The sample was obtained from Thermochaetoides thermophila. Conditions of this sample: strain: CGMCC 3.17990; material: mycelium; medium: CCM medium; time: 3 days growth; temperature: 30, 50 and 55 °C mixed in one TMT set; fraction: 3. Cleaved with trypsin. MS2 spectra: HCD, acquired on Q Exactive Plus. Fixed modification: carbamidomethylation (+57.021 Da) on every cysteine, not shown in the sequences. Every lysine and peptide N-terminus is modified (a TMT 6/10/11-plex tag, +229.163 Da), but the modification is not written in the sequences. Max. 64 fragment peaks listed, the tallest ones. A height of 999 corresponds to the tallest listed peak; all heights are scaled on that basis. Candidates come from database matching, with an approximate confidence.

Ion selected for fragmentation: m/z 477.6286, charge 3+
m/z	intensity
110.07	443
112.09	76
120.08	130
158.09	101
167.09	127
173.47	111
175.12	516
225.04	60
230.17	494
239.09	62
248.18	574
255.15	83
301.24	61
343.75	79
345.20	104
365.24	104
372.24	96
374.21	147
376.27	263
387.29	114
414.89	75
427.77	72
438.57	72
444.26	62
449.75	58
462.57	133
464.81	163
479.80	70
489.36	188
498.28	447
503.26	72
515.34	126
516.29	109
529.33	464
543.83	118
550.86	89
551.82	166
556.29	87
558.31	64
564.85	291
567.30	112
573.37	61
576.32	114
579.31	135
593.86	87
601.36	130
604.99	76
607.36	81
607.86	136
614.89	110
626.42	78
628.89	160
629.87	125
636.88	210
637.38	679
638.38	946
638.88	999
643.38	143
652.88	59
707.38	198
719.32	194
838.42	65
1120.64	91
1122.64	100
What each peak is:
175.12  y1
374.21  y3
503.26  y4
551.82  y7^2
343.75  b2^2
464.81  b4^2
529.33  b5^2
564.85  b6^2
628.89  b7^2
158.09  y1-NH3
301.24  a1
112.09  Imm-R-NH3
230.17  cleaved tag
Call: VKLEEAQR
Reliability: secure
Runners-up: none
Error: -1.3 ppm | Bonds covered: 6 of 7 | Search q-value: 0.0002 | Protein: Putative oxysterol binding protein (CTHT_0051110, G0SDA8) | Measured neutral mass: 1429.864 Da